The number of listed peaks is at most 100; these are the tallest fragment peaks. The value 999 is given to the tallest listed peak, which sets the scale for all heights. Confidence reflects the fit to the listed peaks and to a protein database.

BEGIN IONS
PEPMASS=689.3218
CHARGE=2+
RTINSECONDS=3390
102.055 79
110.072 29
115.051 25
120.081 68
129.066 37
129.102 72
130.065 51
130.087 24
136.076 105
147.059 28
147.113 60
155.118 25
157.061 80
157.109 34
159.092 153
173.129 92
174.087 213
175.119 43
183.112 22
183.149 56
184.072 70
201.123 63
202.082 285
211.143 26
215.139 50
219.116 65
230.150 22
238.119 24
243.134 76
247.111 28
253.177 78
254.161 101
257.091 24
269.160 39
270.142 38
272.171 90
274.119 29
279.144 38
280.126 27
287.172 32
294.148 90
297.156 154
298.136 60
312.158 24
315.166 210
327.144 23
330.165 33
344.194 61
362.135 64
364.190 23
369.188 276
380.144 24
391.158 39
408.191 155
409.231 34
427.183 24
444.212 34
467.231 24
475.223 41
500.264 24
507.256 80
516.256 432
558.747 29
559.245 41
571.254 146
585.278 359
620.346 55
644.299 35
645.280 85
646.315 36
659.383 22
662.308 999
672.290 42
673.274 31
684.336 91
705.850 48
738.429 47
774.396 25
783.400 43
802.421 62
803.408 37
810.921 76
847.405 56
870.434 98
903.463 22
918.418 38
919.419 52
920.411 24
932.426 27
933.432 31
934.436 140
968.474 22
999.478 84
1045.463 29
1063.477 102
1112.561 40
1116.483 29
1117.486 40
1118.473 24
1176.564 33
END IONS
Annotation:
147.113	y1
294.148	y2
408.191	y3
571.254	y4
684.336	y5
847.405	y6
934.436	y7
1063.477	y8
1176.564	y9
202.082	b2
315.166	b3
444.212	b4
129.102	y1-H2O
130.087	y1-NH3
230.150	y2-CH4SO
344.194	y3-CH4SO
507.256	y4-CH4SO
783.400	y6-CH4SO
870.434	y7-CH4SO
999.478	y8-CH4SO
1045.463	y8-H2O
1112.561	y9-CH4SO
184.072	b2-H2O
297.156	b3-H2O
298.136	b3-NH3
427.183	b4-NH3
174.087	a2
287.172	a3
330.165	internal SLE
362.135	internal ESY-H2O
364.190	internal SYL
380.144	internal ESY
102.055	E immonium
136.076	Y immonium
Best match: NSLESYLYNM[Oxidation]K, probability 0.99
Modifications: oxidation on M10
Molecular formula: C60H92N14O21S
Monoisotopic mass: 1376.6282 Da
Precursor error: +0.6 ppm
Matched intensity: 37%
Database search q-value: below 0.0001
Neutral mass: 1376.629 Da

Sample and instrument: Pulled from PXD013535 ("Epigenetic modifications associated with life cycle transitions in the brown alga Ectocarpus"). Origin (species): Ectocarpus siliculosus. The study surveys histone post-translational modifications in the brown alga Ectocarpus by mass spectrometry of gel-purified histones. It combines this census with ChIP-seq and RNA-seq of sporophyte and gametophyte generations to relate histone marks to generation-biased gene expression. The deposited runs are identification runs. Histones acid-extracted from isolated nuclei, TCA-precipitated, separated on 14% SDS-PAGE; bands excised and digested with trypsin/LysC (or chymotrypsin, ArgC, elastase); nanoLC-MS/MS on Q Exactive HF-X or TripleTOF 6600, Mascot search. Sample details: strain: Ec32; material: histones from isolated nuclei; extract: acid-extracted histones, SDS-PAGE gel band, protease digest. Digested with trypsin. Measured on Q Exactive HF-X (HCD).